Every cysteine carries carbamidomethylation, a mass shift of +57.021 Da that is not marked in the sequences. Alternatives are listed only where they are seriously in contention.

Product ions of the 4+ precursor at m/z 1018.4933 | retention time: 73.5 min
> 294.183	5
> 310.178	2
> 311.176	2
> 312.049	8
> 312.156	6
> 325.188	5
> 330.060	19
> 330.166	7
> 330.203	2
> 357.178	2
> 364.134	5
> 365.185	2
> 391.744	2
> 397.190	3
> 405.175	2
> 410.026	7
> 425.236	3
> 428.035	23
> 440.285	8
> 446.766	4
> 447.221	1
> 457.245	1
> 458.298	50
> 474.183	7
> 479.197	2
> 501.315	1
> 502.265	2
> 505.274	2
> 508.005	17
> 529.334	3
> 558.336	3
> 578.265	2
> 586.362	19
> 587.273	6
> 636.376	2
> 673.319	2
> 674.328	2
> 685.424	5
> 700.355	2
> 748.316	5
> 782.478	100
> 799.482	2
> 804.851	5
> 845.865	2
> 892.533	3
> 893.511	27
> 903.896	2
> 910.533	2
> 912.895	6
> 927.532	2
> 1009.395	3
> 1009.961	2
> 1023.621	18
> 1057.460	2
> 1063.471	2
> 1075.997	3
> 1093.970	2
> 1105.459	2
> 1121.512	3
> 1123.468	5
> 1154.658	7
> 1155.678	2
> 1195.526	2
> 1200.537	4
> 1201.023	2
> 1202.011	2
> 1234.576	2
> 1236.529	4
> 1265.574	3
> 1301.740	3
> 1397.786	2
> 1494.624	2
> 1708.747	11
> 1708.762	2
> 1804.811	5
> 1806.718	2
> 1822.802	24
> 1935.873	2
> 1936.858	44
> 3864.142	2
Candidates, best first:
* YSMPVPMMNIINGGEHADNNVDIQEFMIQPVGAPTLK [90%]
Mods: none | Chemical formula: C178H280N46O55S4 | Precursor mass error: +0.8 ppm | Matched intensity: 51% | Bond coverage: 12 of 36 | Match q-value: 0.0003
Assignments: int. PVP 294.183, int. QPV 325.188, int. DIQ 357.178, b_3-H2O 364.134, y_8^2 391.744, int. QEF 405.175, y_4-H2O 440.285, y_9-H2O^2 446.766, y_4 458.298, int. PMMN 474.183, b_4 479.197, y_5 529.334, b_5 578.265, y_6 586.362, int. PMMNI 587.273, y_7 685.424, int. PMMNII 700.355, y_8 782.478, y_9-H2O 892.533, y_9-NH3 893.511, y_9 910.533, y_10 1023.621, y_11 1154.658, b_22^2 1200.537, y_12 1301.740

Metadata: Runs appear to be phosphoproteomic analyses (HAMMOC phosphopeptide enrichment) of Klebsiella pneumoniae and a magA-related sample. Protease used: trypsin.